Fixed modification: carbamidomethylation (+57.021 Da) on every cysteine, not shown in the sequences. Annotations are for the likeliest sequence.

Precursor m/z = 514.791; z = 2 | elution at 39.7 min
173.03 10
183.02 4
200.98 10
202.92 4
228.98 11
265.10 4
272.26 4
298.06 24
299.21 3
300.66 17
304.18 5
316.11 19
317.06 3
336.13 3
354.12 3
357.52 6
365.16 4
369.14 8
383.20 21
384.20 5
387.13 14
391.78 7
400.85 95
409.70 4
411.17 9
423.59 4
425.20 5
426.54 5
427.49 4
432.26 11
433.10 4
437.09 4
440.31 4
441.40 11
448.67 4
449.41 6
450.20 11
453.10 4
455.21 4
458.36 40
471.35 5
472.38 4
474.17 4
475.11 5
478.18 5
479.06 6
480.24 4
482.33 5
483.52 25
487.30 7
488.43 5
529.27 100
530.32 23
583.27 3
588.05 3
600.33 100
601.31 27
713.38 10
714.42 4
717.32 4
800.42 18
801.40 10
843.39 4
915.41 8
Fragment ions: 304.18: y2 +RE | 432.26: y3 +K | 529.27: y4 +P | 265.10: y4 2+ | 600.33: y5 +A | 300.66: y5 2+ | 713.38: y6 +I | 800.42: y7 +S | 400.85: y7 2+ | 915.41: y8 +D | 458.36: y8 2+ | 228.98: b2 +ID | 316.11: b3 +S | 441.40: b8 2+ | 583.27: y5-NH3 | 298.06: b3-H2O | 411.17: b4-H2O | 200.98: a2 | 433.10: y3 iso1 | 530.32: y4 iso1 | 601.31: y5 iso1 | 714.42: y6 iso1 | 801.40: y7 iso1
Best match: IDSIAPKRE
Certainty: very high, 99%
Cleavages seen: 8 of 8 | Taxon: Schizosaccharomyces pombe | Measured neutral mass: 1027.567 Da | Stretches of unproven order: none

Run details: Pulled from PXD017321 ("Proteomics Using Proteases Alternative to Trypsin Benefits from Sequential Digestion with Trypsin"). organism=Schizosaccharomyces pombe OY26. The sample: strain: oy26; material: whole cell lysate; extract: in-gel digest with GluC. Cleaved with Glu-C. Spectra were recorded on LTQ Orbitrap Elite using CID fragmentation. Low-resolution MS/MS; allow 0.5 m/z on fragment masses.